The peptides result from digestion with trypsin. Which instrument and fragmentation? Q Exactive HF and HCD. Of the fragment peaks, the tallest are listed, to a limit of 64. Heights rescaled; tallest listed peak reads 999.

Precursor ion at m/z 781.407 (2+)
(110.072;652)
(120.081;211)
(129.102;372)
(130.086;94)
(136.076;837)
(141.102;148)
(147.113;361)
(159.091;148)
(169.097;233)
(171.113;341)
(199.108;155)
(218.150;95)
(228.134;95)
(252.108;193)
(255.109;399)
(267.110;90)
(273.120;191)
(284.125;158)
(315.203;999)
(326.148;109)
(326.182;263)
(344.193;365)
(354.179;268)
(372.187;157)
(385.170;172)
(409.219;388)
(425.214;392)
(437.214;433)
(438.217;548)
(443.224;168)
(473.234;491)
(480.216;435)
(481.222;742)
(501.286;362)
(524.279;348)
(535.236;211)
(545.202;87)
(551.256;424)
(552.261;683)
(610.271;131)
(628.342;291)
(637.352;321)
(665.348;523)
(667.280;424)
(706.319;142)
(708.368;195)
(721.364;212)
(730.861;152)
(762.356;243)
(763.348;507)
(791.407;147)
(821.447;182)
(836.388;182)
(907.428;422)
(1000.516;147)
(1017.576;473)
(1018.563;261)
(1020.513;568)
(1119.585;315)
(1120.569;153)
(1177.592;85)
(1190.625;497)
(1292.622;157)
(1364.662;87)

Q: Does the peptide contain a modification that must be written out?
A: None to report.

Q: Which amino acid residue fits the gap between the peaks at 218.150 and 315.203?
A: Here the gap is 97.053, a match for proline (P) with its residue mass of 97.053.

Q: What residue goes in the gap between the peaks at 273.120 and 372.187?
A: Gap: 99.067 | Match: valine (V) | Residue mass: 99.068

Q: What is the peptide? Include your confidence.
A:
1. GGTGVAVIADGYWPAK (0.99)

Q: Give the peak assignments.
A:
y1-H2O+	129.102
y1-NH3+	130.086
Imm-Y	136.076
y1+	147.113
Imm-W	159.091
y2+	218.150
internal GVA	228.134
b4-H2O+	255.109
b4+	273.120
y3+	315.203
a5+	344.193
b5-H2O+	354.179
b5+	372.187
b6-H2O+	425.214
b6+	443.224
y4+	501.286
b7-H2O+	524.279
y13-NH3++	665.348
y6+	721.364
y7+	836.388
y8+	907.428
y9+	1020.513
y10+	1119.585
y11+	1190.625

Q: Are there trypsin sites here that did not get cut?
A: Missed sites: 0.

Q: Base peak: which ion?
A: m/z 315.203 is y3+: the last 3 residues (PAK), charge 1+.

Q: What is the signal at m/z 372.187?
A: The ion observed at m/z 372.187 is b5+. It represents the first 5 residues (GGTGV), charge 1+.

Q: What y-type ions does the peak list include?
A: y1, y2, y3, y4, y6, y7, y8, y9, y10 and y11.